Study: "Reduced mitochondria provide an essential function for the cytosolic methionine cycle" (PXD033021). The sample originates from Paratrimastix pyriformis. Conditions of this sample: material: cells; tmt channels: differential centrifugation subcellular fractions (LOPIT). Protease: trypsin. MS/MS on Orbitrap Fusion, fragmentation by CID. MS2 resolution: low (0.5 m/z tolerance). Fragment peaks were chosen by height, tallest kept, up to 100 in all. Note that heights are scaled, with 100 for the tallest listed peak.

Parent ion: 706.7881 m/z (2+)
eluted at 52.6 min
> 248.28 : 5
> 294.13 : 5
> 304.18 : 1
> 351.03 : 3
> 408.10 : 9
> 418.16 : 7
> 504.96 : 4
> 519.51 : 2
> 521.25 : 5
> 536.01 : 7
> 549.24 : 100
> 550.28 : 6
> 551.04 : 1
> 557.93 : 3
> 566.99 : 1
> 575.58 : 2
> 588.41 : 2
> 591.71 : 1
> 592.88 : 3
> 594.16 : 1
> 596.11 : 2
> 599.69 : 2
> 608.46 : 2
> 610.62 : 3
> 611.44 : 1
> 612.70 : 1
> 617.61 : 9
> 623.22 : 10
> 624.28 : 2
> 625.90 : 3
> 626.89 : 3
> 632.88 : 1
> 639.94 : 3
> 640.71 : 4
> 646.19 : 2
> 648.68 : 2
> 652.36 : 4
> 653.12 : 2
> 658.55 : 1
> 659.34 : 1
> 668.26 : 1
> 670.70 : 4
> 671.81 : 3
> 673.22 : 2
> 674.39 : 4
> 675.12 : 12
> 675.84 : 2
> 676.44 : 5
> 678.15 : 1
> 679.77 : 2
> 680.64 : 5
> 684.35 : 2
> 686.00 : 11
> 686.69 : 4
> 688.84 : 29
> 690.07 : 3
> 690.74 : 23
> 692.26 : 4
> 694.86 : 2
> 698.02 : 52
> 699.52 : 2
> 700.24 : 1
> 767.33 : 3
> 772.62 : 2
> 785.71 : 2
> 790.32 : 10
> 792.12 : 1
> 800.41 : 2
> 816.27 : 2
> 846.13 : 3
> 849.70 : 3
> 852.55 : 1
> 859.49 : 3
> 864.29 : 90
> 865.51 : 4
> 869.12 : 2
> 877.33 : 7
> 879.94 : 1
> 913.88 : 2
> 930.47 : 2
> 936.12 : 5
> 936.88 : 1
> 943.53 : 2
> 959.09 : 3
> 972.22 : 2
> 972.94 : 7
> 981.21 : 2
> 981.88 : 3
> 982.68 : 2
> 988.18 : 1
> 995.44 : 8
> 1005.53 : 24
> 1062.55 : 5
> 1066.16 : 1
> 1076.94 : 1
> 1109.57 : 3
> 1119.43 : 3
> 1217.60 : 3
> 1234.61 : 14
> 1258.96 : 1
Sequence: RFNMPGSSQGGDC(cam) (0.99)
Calculated monoisotopic mass: 1411.5609 Da; Explained intensity: 59%; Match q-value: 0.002; Source protein: Serine hydroxymethyltransferase (PAPYR_1430, M4QUY1); Order not fixed by the main ion series: R1-N3, G6-S7
Fragment ions: 294.13: y2, 351.03: y3, 408.10: y4, 623.22: y6, 767.33: y8, 864.29: y9, 995.44: y10, 418.16: b3, 549.24: b4, 790.32: b7, 877.33: b8, 1005.53: b9, 1062.55: b10, 1119.43: b11, 1234.61: b12, 617.61: b12++, 692.26: y7-H2O, 521.25: a4, 698.02: precursor-H2O++, 550.28: b4 isotope, 624.28: y6 isotope